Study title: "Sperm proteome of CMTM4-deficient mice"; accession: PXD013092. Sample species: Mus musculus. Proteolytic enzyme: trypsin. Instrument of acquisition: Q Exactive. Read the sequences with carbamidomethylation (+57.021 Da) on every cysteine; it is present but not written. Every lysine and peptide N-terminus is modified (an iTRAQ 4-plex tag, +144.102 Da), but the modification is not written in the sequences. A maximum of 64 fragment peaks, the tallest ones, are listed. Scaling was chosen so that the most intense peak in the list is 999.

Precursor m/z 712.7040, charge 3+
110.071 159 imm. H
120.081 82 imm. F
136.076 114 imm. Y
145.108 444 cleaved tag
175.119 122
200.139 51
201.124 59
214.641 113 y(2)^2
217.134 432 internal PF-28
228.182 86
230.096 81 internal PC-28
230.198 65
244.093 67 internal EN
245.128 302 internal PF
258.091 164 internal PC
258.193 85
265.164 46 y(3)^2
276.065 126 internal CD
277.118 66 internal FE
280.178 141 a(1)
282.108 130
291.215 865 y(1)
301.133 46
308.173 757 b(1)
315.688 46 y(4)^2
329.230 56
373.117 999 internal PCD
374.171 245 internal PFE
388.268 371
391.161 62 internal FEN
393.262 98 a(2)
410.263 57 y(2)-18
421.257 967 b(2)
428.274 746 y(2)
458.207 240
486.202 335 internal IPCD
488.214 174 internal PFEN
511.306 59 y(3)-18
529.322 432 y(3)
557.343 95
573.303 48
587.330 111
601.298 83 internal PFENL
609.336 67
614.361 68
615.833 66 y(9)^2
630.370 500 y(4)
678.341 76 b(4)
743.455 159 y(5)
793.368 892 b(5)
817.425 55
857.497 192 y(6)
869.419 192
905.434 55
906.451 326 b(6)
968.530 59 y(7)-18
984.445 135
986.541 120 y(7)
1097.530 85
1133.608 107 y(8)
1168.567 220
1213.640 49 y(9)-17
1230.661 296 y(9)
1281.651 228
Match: YIPCDIPFENLTTHK (99%)
Molecular formula: C92[13C]6H150N22[15N]2O27S
Theoretical neutral mass: 2135.0965 Da
Error: -3.0 ppm
Intensity explained: 81%
Bond coverage: 13 of 14
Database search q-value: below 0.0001
Taxon: Mus musculus
Neutral mass: 2135.090 Da
Order taken from the database: P3-C4